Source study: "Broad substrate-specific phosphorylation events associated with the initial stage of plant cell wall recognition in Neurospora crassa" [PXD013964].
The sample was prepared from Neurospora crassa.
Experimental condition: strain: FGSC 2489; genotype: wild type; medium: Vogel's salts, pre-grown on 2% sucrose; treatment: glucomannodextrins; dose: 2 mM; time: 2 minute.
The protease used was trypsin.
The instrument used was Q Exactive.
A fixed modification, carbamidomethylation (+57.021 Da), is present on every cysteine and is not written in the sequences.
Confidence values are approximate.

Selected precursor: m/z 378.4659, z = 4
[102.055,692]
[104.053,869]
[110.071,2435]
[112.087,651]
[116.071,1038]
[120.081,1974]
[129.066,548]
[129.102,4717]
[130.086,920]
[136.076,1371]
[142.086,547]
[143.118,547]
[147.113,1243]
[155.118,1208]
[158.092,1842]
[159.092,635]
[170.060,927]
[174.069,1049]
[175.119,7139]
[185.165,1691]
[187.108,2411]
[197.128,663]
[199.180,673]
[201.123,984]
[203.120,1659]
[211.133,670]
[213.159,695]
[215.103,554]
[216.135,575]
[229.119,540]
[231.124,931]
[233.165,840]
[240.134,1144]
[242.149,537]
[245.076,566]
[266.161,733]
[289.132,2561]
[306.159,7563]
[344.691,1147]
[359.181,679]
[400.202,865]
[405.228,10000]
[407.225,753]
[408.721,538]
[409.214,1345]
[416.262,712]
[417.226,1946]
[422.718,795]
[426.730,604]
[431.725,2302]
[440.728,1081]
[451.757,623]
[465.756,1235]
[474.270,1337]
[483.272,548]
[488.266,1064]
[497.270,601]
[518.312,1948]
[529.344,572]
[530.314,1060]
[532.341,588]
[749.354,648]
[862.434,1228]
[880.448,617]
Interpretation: EKHKDELLIVMR (confidence 90%)
Formula: C66H115N19O19S | Precursor mass error: +0.5 ppm | Intensity explained: 55% | Bonds covered: 5 of 11 | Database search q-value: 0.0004 | Protein: Phospho-2-dehydro-3-deoxyheptonate aldolase (aro-7, Q7SCQ0) | Species: Neurospora crassa | Order not fixed by the main ion series: E1-L7
Fragment annotation:
y_3 405.23
y_2 306.16
y_1 175.12
y_2-NH3 289.13
imm(H) 110.07
b_7-H2O^2 431.73
y_4 518.31
y_1-NH3 158.09
int. IV-CO 185.17
y_3^2 203.12
b_7-H2O 862.43
b_2-H2O 240.13
b_7^2 440.73
b_8-H2O^2 488.27
imm(M) 104.05
int. KH 266.16
int. IV 213.16
a_1 102.06
imm(R-NH3) 112.09
b_6-H2O 749.35
b_7 880.45
b_8^2 497.27
int. DE 245.08